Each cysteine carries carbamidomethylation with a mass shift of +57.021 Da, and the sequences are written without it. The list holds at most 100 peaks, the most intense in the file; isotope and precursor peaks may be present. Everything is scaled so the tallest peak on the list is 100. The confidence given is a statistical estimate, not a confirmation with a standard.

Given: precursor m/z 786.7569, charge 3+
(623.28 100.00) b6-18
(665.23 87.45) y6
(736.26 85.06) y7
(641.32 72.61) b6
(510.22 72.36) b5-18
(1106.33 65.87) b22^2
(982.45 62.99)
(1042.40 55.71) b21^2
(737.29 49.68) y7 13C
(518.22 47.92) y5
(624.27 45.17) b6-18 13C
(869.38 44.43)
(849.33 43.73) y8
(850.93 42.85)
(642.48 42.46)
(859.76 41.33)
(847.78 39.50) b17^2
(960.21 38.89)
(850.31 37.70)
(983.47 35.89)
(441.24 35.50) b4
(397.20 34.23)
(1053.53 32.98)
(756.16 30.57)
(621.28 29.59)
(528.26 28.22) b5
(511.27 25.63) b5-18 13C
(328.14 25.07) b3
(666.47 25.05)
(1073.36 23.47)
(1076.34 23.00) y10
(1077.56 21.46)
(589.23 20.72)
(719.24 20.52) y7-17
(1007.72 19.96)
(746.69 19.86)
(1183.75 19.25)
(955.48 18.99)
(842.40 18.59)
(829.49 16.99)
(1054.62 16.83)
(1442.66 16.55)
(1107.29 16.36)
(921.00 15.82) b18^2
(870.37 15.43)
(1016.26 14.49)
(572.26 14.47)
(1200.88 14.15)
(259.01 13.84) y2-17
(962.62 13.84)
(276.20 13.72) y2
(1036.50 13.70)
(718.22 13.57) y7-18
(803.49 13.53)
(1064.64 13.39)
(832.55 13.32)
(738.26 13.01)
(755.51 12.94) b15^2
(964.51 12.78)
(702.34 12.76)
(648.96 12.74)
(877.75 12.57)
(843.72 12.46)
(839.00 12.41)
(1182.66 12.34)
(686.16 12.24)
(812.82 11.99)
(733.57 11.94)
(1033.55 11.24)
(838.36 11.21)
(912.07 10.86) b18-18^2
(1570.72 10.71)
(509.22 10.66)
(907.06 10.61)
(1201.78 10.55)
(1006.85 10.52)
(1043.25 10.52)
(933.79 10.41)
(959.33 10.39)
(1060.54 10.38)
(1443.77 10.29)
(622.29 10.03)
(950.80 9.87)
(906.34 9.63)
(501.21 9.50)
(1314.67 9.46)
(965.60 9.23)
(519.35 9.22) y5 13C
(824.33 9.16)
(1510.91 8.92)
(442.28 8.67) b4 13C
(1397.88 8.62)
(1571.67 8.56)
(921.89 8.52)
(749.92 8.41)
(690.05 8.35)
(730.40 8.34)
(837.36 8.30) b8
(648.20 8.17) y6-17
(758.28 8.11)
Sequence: DVLLSIPVGSSTINLLAFNGAQE
ID confidence: 99%
Also possible: none
Mods: none
Elemental formula: C105H172N26O35
Calculated mass: 2357.2478 Da
Share of listed intensity explained: 45%
Backbone bonds with an ion: 12 of 22
From protein: Sexual differentiation process putative subtilase-type proteinase isp6 (isp6, P40903)
Position in protein: 445-467
Organism: Schizosaccharomyces pombe
Observed mass: 2357.249 Da
Residues the ladder does not order: D1-L3, P7-V8, G9-I13, N14-L15, N19-A21

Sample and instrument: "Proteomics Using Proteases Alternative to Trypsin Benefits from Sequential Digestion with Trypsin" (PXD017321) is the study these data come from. The origin of the sample is Schizosaccharomyces pombe OY26. Recorded for this sample: strain: oy26; material: whole cell lysate; extract: in-gel digest with AspN. Peptides were generated by digestion with Asp-N. MS2 spectra: CID, acquired on LTQ Orbitrap Elite. Low-resolution MS/MS; allow 0.5 m/z on fragment masses.